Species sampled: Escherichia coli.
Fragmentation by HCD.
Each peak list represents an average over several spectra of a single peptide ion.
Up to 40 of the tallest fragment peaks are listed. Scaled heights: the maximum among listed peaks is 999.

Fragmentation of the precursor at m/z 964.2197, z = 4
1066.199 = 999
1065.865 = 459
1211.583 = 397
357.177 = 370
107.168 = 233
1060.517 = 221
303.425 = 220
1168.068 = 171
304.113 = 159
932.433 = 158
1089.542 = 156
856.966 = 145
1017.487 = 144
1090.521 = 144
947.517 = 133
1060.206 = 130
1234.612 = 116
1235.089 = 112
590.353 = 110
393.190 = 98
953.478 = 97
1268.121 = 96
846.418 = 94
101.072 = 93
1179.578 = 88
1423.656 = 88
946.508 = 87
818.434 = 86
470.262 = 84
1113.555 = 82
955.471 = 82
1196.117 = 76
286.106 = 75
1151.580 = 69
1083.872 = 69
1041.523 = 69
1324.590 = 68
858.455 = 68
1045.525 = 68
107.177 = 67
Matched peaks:
856.966: y14++
1065.865: y28+++
1089.542: y29+++ +A
304.113: b3+ +TSD
1017.487: y8-NH3+
286.106: b3-H2O+
101.072: Q immonium
1066.199: y28+++ 13C
Suggested sequence: TSDVNAAPGYQNFVGFETGAN[Deamidated]GRRIPVFSYYNVNK, 0.45; TSDVN[Deamidated]AAPGYQNFVGFETGANGRRIPVFSYYNVNK, 0.05; TSDVNAAPGYQN[Deamidated]FVGFETGANGRRIPVFSYYNVNK, 0.05
These differ only in where the modification sits.